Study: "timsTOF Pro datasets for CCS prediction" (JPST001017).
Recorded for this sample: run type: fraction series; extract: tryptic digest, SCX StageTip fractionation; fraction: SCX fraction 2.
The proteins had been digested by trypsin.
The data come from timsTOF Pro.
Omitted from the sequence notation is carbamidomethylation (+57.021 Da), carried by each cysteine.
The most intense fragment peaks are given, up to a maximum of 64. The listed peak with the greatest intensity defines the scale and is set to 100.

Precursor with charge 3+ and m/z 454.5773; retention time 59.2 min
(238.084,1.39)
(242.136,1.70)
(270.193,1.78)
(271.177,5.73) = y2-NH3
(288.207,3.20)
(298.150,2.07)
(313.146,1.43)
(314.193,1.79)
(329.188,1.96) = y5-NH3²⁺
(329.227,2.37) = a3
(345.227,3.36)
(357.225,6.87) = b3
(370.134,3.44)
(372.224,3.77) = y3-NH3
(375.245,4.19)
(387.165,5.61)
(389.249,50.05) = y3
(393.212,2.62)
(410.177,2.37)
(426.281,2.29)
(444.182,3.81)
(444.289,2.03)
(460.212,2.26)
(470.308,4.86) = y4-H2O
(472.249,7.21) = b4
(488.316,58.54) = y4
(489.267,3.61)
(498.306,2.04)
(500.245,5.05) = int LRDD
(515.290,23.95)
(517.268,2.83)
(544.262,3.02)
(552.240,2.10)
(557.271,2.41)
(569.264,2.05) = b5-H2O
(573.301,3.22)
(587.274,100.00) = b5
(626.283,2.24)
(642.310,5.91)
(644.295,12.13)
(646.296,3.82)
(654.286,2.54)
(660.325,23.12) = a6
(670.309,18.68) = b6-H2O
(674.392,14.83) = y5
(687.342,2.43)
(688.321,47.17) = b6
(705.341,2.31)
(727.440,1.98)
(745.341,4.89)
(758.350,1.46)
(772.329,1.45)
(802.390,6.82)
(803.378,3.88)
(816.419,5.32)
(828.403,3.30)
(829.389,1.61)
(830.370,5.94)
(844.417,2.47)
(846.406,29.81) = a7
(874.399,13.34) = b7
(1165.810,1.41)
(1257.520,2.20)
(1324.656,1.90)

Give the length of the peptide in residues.
Residues: 11.

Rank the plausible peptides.
SLRDDTWVTLR (confidence 0.99)

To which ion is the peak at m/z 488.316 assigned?
Assignment for m/z 488.316: y4, i.e. the last 4 residues (VTLR), charge 1+.

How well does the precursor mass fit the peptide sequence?
Calculated m/z: 454.5772; error: +0.1 ppm.

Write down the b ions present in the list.
b3, b4, b5, b6 and b7.